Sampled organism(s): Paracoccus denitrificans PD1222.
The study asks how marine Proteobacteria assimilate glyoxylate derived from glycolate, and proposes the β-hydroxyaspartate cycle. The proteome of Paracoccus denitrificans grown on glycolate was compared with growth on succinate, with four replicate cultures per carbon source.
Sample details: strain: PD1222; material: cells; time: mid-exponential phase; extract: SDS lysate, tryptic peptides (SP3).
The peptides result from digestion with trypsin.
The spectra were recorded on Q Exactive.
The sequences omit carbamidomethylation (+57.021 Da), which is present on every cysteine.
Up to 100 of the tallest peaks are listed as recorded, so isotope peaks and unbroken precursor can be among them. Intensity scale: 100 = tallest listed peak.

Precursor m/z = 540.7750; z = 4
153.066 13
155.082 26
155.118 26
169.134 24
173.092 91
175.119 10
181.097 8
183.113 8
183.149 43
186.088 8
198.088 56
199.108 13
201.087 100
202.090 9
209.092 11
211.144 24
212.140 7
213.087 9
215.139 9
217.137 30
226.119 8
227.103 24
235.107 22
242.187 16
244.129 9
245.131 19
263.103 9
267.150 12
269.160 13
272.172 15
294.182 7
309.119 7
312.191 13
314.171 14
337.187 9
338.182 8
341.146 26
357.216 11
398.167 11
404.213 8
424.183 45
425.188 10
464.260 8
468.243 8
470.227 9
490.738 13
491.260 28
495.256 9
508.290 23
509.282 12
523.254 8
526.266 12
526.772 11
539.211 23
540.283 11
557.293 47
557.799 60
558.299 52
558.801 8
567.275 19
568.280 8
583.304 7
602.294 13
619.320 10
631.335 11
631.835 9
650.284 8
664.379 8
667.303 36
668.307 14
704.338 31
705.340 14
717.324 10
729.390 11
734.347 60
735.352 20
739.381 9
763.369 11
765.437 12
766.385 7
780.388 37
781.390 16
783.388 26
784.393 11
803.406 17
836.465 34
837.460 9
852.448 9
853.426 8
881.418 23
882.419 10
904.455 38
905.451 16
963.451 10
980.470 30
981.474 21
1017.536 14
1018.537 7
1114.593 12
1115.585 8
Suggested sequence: EPKPGQDFFPLTVHYQEK
P(correct): 0.99
Molecular formula: C101H146N24O29
Theoretical neutral mass: 2159.0688 Da
Cleavages seen: 9 of 17
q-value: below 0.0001
From protein: Polyribonucleotide nucleotidyltransferase (pnp, A1B5P9)
Protein positions: 49-66
Species: Paracoccus denitrificans
Peak labels:
a2: 199.108
b2-H2O: 209.092
b2: 227.103
internal-PLT-H2O: 294.182
internal-PLT: 312.191
b3-H2O: 337.187
internal-TVH: 338.182
internal-PGQD: 398.167
y3: 404.213
b5-H2O: 491.260
internal-PKPGQ: 508.290
y9++: 557.799
y9++ M+1: 558.299
y9++ M+2: 558.801
y4: 567.275
y4 M+1: 568.280
b6-H2O: 619.320
y10++: 631.335
y10++ M+1: 631.835
y5: 704.338
y5 M+1: 705.340
b7-H2O: 734.347
b7-H2O M+1: 735.352
y6: 803.406
b8-H2O: 881.418
b8-H2O M+1: 882.419
y7: 904.455
y7 M+1: 905.451
y8: 1017.536
y8 M+1: 1018.537
y9: 1114.593